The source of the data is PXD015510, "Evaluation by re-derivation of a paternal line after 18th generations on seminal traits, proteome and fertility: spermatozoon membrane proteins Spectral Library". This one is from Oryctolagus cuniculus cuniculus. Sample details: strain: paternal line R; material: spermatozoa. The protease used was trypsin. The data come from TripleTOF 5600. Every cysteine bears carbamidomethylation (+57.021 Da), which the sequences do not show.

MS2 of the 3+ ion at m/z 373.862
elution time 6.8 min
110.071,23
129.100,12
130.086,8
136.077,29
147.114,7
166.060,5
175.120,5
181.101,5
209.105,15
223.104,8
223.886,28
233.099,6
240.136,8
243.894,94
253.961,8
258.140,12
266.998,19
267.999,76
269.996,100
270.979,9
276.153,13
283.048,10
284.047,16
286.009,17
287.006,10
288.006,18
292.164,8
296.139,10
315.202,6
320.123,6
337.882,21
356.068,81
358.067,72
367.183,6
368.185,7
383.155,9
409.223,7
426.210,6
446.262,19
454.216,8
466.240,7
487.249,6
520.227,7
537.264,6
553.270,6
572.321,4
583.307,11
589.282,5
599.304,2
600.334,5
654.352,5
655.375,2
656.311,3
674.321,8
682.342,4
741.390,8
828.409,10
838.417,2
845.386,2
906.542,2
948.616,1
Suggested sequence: KYSSAHAVEK 0.90
Modifications: none; Formula: C49H78N14O16; Explained intensity: 21%; Cleavages seen: 7 of 9; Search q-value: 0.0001; Order not fixed by the main ion series: K1-Y2, A7-V8
Matched peaks: immonium Y at 136.077, immonium H at 110.071, y4 at 446.262, y2 at 276.153, y1-H2O at 129.100, y2-H2O at 258.140, y5 at 583.307, y8 at 828.409, y1-NH3 at 130.086, b2 at 292.164, b6 at 674.321, y7 at 741.390, y1 at 147.114, p-NH3+++ at 368.185, b5 at 537.264, b9++ at 487.249, y6 at 654.352, b6-H2O at 656.311